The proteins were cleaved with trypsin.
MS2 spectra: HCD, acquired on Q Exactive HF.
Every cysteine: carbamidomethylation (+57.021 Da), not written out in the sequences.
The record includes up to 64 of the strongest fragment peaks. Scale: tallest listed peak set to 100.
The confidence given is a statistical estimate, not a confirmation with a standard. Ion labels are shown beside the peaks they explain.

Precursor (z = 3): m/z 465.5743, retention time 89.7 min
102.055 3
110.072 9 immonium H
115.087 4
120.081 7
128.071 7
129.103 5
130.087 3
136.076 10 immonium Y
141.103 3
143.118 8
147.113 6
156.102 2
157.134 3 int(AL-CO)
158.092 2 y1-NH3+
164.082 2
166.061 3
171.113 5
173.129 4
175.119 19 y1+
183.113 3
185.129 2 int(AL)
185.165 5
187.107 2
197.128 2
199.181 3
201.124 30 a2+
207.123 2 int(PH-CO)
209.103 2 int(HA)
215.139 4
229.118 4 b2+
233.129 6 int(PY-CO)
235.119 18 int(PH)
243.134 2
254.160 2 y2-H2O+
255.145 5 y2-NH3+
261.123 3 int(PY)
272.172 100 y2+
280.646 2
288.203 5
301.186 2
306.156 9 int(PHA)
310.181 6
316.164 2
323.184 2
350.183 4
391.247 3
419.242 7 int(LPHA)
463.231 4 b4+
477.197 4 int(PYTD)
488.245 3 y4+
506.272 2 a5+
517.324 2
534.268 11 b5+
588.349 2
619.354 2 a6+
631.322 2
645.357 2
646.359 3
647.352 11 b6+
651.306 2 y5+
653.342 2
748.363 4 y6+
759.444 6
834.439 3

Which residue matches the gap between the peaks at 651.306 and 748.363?
The spacing comes out at 97.057. That corresponds to proline (P), residue mass 97.053.

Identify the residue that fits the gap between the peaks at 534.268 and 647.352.
Delta = 113.084; match: leucine or isoleucine (L/I) (residue mass 113.084).

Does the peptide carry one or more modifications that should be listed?
No, none.

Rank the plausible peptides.
DLPHALPYTDPR, 0.99

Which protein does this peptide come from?
Heavy metal tolerance factor 1 (hmt-1, G5EFD4, Caenorhabditis elegans), residues 536 to 547 (other genes whose proteins hold it: 1).